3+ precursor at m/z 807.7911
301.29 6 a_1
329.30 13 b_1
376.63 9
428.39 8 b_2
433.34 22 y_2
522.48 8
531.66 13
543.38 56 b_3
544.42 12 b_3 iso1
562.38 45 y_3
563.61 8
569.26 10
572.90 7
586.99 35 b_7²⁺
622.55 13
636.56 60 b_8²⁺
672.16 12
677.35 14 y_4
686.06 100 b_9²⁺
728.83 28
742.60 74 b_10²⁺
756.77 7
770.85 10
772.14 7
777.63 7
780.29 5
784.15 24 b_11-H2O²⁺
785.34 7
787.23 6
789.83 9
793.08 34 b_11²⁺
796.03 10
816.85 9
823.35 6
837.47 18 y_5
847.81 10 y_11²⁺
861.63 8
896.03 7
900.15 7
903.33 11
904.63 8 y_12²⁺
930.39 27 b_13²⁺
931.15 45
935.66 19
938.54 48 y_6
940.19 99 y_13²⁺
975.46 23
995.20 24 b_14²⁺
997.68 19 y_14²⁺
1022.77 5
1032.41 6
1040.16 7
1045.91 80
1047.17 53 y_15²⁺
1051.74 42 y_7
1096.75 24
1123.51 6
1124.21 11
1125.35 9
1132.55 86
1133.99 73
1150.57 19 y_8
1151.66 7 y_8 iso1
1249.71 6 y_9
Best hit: (tmt)-VVDANSK(tmt)VVITC(cam)DEGK(tmt)
Estimated confidence: 0.99
PTMs: a TMT 6/10/11-plex tag on the N-terminus, a TMT 6/10/11-plex tag on K7, carbamidomethylation on C12 and a TMT 6/10/11-plex tag on K16
Share of listed intensity explained: 59%
Cleavages seen: 13 of 15
Protein match: Acetyl-coenzyme A synthetase 2 (ACS2, P52910)
Location: 190-205
Measured neutral mass: 2420.351 Da
Stretches of unproven order: S6-K7, G15-K16

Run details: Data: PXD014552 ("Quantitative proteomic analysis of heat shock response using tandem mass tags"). The sample is from Saccharomyces cerevisiae. Sample conditions: run type: fraction series; method: TMT 2-plex, multinotch SPS-MS3, Orbitrap Fusion; fraction: super-fraction 6. Fragment masses are of low resolution, good to about 0.5 m/z.